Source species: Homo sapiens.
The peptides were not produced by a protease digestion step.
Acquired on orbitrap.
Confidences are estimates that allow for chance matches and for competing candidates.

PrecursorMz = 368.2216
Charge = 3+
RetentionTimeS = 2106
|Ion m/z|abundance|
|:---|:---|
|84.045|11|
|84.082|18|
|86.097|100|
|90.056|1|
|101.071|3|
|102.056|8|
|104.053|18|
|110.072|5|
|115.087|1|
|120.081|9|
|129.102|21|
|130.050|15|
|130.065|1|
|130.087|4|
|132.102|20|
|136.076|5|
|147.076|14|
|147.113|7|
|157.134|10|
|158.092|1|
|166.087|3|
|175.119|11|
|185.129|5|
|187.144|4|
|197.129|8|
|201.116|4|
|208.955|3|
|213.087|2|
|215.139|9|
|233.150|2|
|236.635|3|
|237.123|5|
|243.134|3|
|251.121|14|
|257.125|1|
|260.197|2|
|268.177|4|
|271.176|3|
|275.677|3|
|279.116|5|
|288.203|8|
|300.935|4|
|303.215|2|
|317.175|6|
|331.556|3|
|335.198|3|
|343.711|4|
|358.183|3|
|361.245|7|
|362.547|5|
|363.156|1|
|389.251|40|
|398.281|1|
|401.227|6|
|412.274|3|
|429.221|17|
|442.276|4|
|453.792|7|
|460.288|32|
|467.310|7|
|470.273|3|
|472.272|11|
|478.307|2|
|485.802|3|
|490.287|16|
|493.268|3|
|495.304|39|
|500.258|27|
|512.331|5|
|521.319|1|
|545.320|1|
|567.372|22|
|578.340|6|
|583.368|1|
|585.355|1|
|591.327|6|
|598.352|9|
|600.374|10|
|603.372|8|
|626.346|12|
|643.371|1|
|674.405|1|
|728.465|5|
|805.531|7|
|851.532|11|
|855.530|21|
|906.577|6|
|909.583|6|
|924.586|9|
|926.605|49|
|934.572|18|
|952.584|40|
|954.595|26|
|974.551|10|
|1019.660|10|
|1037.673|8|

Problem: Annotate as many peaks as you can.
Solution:
- 175.12: y1 +R
- 288.20: y2 +L
- 389.25: y3 +T
- 460.29: y4 +A
- 591.33: y5 +M
- 974.55: y8 +RLN
- 512.33: b4
- 643.37: b5 +M
- 158.09: y1-NH3
- 271.18: y2-NH3
- 442.28: y4-H2O
- 268.18: b2-NH3
- 495.30: b4-NH3
- 626.35: b5-NH3
- 362.55: parent-NH3^3
- 84.08: K-NH3 immonium
- 86.10: L/I immonium
- 104.05: M immonium

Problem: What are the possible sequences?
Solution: KRLNMATLR, probability 0.99